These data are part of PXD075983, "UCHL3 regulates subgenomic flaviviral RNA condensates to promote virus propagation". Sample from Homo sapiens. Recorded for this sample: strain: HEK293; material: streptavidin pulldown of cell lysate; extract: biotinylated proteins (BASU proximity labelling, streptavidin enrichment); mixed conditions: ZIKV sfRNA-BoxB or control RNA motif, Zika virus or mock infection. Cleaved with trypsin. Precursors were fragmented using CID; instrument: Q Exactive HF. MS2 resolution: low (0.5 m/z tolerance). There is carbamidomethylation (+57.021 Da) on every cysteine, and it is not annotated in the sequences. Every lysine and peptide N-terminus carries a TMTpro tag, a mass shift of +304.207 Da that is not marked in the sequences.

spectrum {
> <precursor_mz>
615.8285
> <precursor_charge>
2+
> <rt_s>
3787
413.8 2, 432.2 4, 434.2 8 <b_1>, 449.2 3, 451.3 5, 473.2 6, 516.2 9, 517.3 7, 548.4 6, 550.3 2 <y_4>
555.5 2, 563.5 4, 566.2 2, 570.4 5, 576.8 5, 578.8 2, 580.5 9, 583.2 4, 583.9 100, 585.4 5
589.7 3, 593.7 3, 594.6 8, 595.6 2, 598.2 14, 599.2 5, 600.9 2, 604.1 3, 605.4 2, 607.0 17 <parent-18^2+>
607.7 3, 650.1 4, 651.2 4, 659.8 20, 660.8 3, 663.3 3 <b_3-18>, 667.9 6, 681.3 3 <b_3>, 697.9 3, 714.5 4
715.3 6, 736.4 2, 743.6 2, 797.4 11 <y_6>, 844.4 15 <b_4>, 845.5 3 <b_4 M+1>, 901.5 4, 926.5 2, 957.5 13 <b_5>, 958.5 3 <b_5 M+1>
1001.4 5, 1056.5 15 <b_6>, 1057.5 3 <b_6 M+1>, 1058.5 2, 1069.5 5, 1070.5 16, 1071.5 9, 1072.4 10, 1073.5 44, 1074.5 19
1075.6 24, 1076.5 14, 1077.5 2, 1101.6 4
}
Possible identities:
* ECSYLVR [0.90]
Modifications: only the fixed ones; Calculated monoisotopic mass: 1229.6399 Da; Error: +2.1 ppm; Explained intensity: 18%; Taxon: Homo sapiens; Residues whose order the peaks leave open: C2-S3